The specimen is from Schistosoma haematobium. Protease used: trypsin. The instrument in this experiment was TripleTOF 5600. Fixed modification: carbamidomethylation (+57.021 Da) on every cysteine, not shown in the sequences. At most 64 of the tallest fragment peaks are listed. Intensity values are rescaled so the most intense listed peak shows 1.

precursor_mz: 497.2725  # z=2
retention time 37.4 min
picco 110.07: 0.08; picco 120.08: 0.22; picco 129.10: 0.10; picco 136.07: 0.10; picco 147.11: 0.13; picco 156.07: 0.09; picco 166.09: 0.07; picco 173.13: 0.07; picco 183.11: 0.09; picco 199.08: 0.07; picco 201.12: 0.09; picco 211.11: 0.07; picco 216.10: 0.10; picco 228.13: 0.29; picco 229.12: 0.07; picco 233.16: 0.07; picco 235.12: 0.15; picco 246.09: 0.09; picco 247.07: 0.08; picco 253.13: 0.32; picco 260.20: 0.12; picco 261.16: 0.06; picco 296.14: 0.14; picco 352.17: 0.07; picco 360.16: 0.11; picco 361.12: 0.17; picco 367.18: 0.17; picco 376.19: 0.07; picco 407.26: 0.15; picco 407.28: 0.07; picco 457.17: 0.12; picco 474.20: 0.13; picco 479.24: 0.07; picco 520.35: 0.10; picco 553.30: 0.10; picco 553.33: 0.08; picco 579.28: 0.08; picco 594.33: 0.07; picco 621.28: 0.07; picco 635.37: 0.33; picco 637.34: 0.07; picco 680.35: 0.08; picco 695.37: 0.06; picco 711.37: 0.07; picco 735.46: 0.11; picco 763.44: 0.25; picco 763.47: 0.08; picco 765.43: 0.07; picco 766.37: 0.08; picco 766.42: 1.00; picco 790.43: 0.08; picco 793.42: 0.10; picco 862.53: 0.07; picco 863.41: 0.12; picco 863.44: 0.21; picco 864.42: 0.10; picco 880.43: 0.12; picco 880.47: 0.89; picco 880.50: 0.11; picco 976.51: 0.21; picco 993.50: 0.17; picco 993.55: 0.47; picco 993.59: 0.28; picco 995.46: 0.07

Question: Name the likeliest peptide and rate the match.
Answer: INMDLFLK 0.99

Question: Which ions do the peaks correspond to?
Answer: Imm-F = 120.08; y1-H2O+ = 129.10; y1+ = 147.11; b2-NH3+ = 211.11; b2+ = 228.13; y2+ = 260.20; internal-MDL = 360.16; internal-NMD = 361.12; y3+ = 407.26; b4-NH3+ = 457.17; b4+ = 474.20; y4+ = 520.35; y5+ = 635.37; y6+ = 766.42; y7-NH3+ = 863.44; y7+ = 880.47; prec+ = 993.55

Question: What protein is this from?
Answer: Endoplasmic reticulum chaperone BiP (HSPA5_1, A0A6A5DLH8), residues 336 to 343; it is shared, with other genes numbering 1.